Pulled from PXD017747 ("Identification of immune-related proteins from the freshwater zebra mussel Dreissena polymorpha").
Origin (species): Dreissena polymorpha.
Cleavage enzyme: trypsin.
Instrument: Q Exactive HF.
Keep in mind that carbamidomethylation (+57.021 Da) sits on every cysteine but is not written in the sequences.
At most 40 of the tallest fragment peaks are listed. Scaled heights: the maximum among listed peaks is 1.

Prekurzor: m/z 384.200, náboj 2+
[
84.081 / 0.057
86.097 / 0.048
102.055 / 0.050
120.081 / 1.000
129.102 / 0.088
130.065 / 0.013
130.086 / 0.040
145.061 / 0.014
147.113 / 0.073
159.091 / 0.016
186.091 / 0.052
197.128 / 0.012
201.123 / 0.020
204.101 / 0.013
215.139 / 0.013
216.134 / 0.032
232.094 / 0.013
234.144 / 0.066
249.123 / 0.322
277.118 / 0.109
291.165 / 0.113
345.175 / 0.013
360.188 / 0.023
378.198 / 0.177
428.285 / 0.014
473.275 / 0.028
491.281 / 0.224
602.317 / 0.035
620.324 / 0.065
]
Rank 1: FELSGSK
Chance of being right: 0.99
Modified residues: none
Chemical formula: C34H54N8O12
Theoretical neutral mass: 766.3861 Da
Matched intensity: 95%
Order not shown by the fragments: none
Interpreted peaks: 84.08 (immonium K-NH3), 86.10 (immonium L/I), 102.06 (immonium E), 120.08 (immonium F), 129.10 (y1-H2O), 130.09 (y1-NH3), 145.06 (internal-SG), 147.11 (y1), 201.12 (internal-LS), 216.13 (y2-H2O), 232.09 (internal-SGS), 234.14 (y2), 249.12 (a2), 277.12 (b2), 291.17 (y3), 345.18 (internal-LSGS), 360.19 (y4-H2O), 378.20 (y4), 473.28 (y5-H2O), 491.28 (y5), 602.32 (y6-H2O), 620.32 (y6)